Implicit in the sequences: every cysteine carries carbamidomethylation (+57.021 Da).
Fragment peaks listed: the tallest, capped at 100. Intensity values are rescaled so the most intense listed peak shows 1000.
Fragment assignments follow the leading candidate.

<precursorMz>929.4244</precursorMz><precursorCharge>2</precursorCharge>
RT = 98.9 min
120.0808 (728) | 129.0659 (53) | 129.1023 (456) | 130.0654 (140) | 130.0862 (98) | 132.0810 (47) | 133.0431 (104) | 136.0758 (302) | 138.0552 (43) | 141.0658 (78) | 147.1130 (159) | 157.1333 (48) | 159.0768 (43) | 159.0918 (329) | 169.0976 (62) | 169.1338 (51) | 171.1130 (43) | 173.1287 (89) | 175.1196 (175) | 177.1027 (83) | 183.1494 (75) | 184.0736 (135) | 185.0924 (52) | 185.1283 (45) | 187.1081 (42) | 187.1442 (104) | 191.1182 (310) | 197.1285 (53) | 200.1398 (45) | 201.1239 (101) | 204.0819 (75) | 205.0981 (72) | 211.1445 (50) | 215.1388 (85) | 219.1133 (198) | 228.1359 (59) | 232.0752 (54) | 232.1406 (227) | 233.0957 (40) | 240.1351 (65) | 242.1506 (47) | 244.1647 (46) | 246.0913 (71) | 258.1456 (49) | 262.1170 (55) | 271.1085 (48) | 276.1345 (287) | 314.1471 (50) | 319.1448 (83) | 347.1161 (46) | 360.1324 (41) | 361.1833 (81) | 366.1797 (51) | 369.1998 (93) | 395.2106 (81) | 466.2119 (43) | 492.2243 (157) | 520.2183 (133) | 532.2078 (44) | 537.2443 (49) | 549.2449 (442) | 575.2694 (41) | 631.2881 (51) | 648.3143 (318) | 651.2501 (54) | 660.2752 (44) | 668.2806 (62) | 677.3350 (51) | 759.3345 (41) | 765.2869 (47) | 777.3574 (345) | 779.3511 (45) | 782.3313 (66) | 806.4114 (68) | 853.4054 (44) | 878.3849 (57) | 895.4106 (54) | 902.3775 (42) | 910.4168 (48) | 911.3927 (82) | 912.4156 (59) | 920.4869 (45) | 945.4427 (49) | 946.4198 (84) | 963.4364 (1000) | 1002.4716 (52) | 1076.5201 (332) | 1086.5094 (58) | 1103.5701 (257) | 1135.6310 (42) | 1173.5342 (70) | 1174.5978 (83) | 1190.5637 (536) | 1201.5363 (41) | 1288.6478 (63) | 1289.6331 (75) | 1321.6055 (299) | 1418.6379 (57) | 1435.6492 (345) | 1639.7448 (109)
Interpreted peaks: {"y8": 963.4364, "F immonium": 120.0808, "y10": 1190.5637, "y5": 549.2449, "y7": 777.3574, "y12": 1435.6492, "y9": 1076.5201, "W immonium": 159.0918, "y6": 648.3143, "a2": 191.1182, "y11": 1321.6055, "b3": 276.1345, "y2": 232.1406, "b2": 219.1133, "y1": 175.1196, "y4": 492.2243, "b5-NH3": 520.2183, "y14": 1639.7448, "internal FG-CO": 177.1027, "y3": 361.1833, "internal FG": 205.0981, "internal NM": 246.0913, "y10-NH3": 1173.5342, "b7": 782.3313, "b6": 668.2806, "internal NI": 228.1359, "b8-NH3": 878.3849, "internal FN": 262.1170, "b8": 895.4106, "y6-NH3": 631.2881, "b5": 537.2443, "internal NI-CO": 200.1398, "internal FGFN": 466.2119, "internal NMN": 360.1324}
Ranked matches:
  AFGFNMNIWEVGMEGR - 99%
Chemical formula: C83H120N22O23S2; Calculated monoisotopic mass: 1856.8338 Da; Precursor mass error: +0.2 ppm; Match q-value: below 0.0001; Protein's organism: Dicentrarchus labrax; Precursor neutral mass: 1856.834 Da; Stretches of unproven order: A1-F2

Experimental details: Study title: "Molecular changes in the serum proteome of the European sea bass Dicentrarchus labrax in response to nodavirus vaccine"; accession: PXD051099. Sampled organism(s): Dicentrarchus labrax. Sample details: material: blood serum. Enzyme used for proteolysis: trypsin. The experiment used Orbitrap Exploris 480 as its mass spectrometer.